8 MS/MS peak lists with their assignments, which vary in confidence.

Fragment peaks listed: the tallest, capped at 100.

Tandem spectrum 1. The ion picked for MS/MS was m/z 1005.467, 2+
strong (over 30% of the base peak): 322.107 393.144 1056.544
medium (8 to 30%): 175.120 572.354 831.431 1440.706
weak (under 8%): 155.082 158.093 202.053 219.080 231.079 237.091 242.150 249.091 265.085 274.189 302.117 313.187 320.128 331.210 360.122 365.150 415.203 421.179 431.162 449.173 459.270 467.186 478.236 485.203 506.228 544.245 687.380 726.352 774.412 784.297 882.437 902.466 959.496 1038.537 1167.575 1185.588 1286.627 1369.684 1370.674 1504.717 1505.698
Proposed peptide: C[Trioxidation]IGAIAM[Oxidation]TEPGAGSDLQGVR 85%; or other 15%
Modified residues: trioxidation on C1 and oxidation on M7
Formula: C80H136N24O32S2
Monoisotopic mass: 2008.9194 Da
Species: Mus musculus
Precursor neutral mass: 2008.919 Da
Assigned peaks: 155.082 int(PG); 158.093 y1-NH3; 175.120 y1; 219.080 int(AM[Oxidation]); 231.079 int(M[Oxidation]T-H2O); 237.091 a2; 242.150 int(LQ); 249.091 int(M[Oxidation]T); 265.085 b2; 274.189 y2; 302.117 int(AM[Oxidation]T-H2O); 313.187 int(GAIA); 320.128 int(AM[Oxidation]T); 322.107 b3; 331.210 y3; 365.150 a4; 393.144 b4; 449.173 int(AM[Oxidation]TE); 459.270 y4; 478.236 a5; 485.203 int(PGAGSD); 506.228 b5; 572.354 y5; 687.380 y6; 774.412 y7; 831.431 y8; 902.466 y9; 959.496 y10; 1038.537 y11-H2O; 1056.544 y11; 1167.575 y12-H2O; 1185.588 y12; 1286.627 y13; 1440.706 y15-CH4SO; 1504.717 y15

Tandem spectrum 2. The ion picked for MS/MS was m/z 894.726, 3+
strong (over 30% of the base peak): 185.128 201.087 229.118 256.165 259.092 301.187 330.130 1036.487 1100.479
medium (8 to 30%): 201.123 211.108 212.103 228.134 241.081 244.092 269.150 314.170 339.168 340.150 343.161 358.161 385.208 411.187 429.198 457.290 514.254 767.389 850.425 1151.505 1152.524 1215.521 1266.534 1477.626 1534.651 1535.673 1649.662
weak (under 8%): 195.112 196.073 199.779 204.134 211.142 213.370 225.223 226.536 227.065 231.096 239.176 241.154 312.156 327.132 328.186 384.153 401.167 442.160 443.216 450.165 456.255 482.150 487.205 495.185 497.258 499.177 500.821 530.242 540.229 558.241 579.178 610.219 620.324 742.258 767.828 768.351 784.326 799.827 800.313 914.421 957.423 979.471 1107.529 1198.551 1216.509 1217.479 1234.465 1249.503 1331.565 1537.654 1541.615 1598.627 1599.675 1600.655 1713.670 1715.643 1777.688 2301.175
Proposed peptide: ALAEEVEVQDGPNDDGEM[Oxidation]FM[Dioxidation]RPGK 90%
Modified residues: oxidation on M18 and dioxidation on M20
Formula: C110H172N30O44S2
Monoisotopic mass: 2681.1585 Da
Species: Mus musculus
Precursor neutral mass: 2681.156 Da
Assigned peaks: 185.128 b2; 204.134 y2; 256.165 b3; 301.187 y3; 314.170 int(LAE); 327.132 int(PND); 328.186 int(VEV); 330.130 int(AEE); 340.150 int(EEV-H2O); 343.161 int(VQD); 358.161 int(EEV); 384.153 int(DGPN); 385.208 b4; 429.198 int(AEEV); 442.160 int(PNDD); 443.216 int(LAEE); 457.290 y4; 487.205 int(EEVE); 499.177 int(PNDDG); 514.254 b5; 620.324 y5; 767.389 y6; 767.828 y14-CH4SO^2+; 799.827 y14^2+; 850.425 y7-CH4SO; 914.421 y7; 979.471 y8-CH4SO; 1036.487 y9-CH4SO; 1100.479 y9; 1215.521 y10; 1249.503 y22^2+; 1266.534 y11-CH4SO; 1534.651 y14-CH4SO; 1541.615 y13; 1598.627 y14; 1713.670 y15

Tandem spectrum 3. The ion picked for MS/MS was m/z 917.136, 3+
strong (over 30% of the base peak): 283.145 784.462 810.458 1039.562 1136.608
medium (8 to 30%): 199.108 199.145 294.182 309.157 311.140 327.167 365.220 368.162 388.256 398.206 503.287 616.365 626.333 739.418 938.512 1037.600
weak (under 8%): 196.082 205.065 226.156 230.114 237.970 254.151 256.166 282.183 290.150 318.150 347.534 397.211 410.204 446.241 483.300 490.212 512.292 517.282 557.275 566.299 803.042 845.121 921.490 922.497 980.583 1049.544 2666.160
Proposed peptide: VVGYFVSGC[Carbamidomethyl]DPTIM[Oxidation]GIGPVPAIN[Deamidated]GALK 85%; or other 15%
Modified residues: carbamidomethylation on C9, oxidation on M14 and deamidation on N23
Formula: C124H197N29O37S2
Monoisotopic mass: 2748.3867 Da
Species: Mus musculus
Precursor neutral mass: 2748.386 Da
Assigned peaks: 199.145 b2; 254.151 int(GPV); 256.166 b3; 282.183 int(PAI); 294.182 int(PVP); 318.150 int(IM[Oxidation]G); 365.220 int(PVPA); 368.162 int(GYF); 388.256 y4; 397.211 int(PAIN[Deamidated]); 503.287 y5; 566.299 b5; 616.365 y6; 784.462 y8; 980.583 y10; 1037.600 y11

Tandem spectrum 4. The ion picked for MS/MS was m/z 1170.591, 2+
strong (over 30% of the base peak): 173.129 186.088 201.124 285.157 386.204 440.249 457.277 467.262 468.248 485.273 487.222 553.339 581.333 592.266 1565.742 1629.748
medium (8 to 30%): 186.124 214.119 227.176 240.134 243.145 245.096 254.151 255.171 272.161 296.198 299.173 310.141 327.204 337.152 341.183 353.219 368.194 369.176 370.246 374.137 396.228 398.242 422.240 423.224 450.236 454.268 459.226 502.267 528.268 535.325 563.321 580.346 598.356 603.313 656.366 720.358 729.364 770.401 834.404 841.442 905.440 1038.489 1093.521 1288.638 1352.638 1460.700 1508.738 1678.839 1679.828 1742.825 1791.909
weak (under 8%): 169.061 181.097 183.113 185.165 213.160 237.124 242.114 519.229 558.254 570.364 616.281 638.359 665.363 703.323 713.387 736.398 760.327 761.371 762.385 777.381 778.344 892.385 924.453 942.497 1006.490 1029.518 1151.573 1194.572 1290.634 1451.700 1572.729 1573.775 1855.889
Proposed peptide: SLANVILGGYGTTSTAGGKPM[Oxidation]EIS 99%
Modified residues: oxidation on M21
Formula: C100H166N26O36S
Monoisotopic mass: 2339.1679 Da
Species: Mus musculus
Precursor neutral mass: 2339.167 Da
Peptide ends: one end was not made by the enzyme
Assigned peaks: 173.129 a2; 183.113 b2-H2O; 185.165 int(VI-CO); 186.088 int(AN); 186.124 int(GK); 201.124 b2; 213.160 int(VI); 214.119 int(NV); 227.176 int(IL); 243.145 int(GGK); 245.096 int(PM[Oxidation]); 254.151 b3-H2O; 272.161 b3; 285.157 int(ANV); 299.173 int(LAN); 327.204 int(NVI); 368.194 b4-H2O; 369.176 b4-NH3; 374.137 int(PM[Oxidation]E); 386.204 b4; 398.242 int(LANV); 457.277 a5; 467.262 b5-H2O; 468.248 b5-NH3; 485.273 b5; 487.222 int(PM[Oxidation]EI); 528.268 y5-CH4SO; 570.364 a6; 580.346 b6-H2O; 581.333 b6-NH3; 592.266 y5; 598.356 b6; 656.366 y6-CH4SO; 713.387 y7-CH4SO; 720.358 y6; 770.401 y8-CH4SO; 777.381 y7; 834.404 y8; 841.442 y9-CH4SO; 905.440 y9; 942.497 y10-CH4SO; 1006.490 y10; 1029.518 y11-CH4SO; 1093.521 y11; 1194.572 y12; 1288.638 y14-CH4SO; 1352.638 y14; 1451.700 y15-CH4SO; 1565.742 y17-CH4SO; 1572.729 y16; 1629.748 y17; 1678.839 y18-CH4SO; 1679.828 y18-CH4SO 13C; 1742.825 y18; 1791.909 y19-CH4SO

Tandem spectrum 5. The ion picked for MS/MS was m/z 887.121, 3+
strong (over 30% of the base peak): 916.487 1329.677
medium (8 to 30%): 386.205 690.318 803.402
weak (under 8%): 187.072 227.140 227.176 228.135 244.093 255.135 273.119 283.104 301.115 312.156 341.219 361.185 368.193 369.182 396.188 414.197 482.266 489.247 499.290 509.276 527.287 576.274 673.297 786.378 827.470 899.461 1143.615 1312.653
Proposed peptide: no reliable match
Precursor neutral mass: 2658.341 Da

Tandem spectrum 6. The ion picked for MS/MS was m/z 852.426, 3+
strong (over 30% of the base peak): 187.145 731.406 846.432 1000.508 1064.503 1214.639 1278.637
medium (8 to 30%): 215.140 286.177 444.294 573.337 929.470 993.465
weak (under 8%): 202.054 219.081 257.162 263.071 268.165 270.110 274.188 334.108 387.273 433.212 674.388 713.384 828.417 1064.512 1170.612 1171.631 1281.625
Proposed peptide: LKMN[Deamidated]SGFSQC[Carbamidomethyl]PVM[Oxidation]VQHVAHLVR 25%; or LKMNSGFSQC[Carbamidomethyl]PVM[Oxidation]VQ[Deamidated]HVAHLVR 10%; or LKMNSGFSQ[Deamidated]C[Carbamidomethyl]PVM[Oxidation]VQHVAHLVR 10%; or other 55%
Precursor neutral mass: 2554.256 Da
Assigned peaks (first sequence): 257.162 y2-NH3; 274.188 y2; 387.273 y3; 846.432 precursor-H2O^3+

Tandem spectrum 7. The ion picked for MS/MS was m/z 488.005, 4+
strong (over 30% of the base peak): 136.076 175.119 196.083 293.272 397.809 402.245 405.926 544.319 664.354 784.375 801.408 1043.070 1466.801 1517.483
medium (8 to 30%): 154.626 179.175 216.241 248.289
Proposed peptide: ENKDVVVQHVHFDGLGR 75%; or other 25%
Precursor neutral mass: 1947.991 Da
Assigned peaks: 175.119 y1; 402.245 y4; 664.354 y6; 784.375 y7-NH3; 801.408 y7

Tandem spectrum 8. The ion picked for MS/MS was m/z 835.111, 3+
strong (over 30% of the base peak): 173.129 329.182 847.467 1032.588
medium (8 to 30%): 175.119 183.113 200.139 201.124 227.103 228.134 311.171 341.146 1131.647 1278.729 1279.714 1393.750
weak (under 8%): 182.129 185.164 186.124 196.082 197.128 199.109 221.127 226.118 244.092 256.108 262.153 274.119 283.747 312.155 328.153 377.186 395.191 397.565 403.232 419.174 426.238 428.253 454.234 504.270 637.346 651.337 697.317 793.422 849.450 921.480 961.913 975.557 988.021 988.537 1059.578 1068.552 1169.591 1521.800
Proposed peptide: TVQVTPENLQDFVGKPVFTVER 99%
Modified residues: none
Formula: C113H179N29O35
Monoisotopic mass: 2502.3118 Da
Species: Mus musculus
Precursor neutral mass: 2502.311 Da
Peptide ends: one end was not made by the enzyme
Assigned peaks: 173.129 a2; 175.119 y1; 183.113 b2-H2O; 186.124 int(GK); 197.128 int(PV); 199.109 int(TP); 200.139 int(VQ-CO); 201.124 b2; 227.103 int(PE); 228.134 int(VQ); 244.092 int(EN); 311.171 b3-H2O; 312.155 b3-NH3; 328.153 int(TPE); 329.182 b3; 341.146 int(PEN); 403.232 y3; 426.238 int(QVTP); 428.253 b4; 504.270 y4; 651.337 y5; 697.317 int(PENLQD); 847.467 y7; 975.557 y8; 988.021 y17^2+; 1032.588 y9; 1131.647 y10; 1278.729 y11; 1393.750 y12; 1521.800 y13

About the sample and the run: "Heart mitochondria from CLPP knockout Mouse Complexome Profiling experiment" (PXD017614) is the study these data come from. Species: Mus musculus. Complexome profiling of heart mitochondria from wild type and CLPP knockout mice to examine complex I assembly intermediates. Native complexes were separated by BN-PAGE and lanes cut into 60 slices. Peptides were produced with trypsin as the protease. Instrument used: Q Exactive. Fragments with a clear isotope pattern were recalculated as singly charged ions.